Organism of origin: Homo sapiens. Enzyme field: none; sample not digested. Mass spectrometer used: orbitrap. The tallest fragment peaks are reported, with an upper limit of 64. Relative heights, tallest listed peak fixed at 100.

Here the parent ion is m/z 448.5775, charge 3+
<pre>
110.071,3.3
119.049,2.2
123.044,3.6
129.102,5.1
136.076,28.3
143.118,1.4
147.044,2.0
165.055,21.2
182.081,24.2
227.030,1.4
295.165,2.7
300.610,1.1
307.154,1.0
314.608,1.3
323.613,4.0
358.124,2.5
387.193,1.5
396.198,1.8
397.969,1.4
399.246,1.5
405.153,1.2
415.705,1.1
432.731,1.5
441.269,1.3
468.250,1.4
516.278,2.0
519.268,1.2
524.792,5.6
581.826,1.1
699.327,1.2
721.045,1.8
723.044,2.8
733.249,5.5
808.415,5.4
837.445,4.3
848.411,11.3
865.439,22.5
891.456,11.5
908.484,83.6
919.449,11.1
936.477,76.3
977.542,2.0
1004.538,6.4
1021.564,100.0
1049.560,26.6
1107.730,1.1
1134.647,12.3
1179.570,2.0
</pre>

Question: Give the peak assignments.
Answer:
182.081  y1 +Y
295.165  y2 +L
441.269  b3 +RQR
808.415  b6 +HTE
865.439  b7 +G
936.477  b8 +A
1049.560  b9 +I
581.826  b10^2 +L
396.198  b6-NH3^2
848.411  b7-NH3
919.449  b8-NH3
516.278  b9-H2O^2
837.445  a7
908.484  a8
1021.564  a9
110.071  imm H
136.076  imm Y

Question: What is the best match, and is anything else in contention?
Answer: RQRHTEGAILY
P(correct): 99%
Runners-up: none

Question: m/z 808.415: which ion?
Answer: For m/z 808.415, the assignment is b6: the first 6 residues (RQRHTE), charge 1+.

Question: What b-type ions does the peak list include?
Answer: b3, b6, b7, b8, b9 and b10.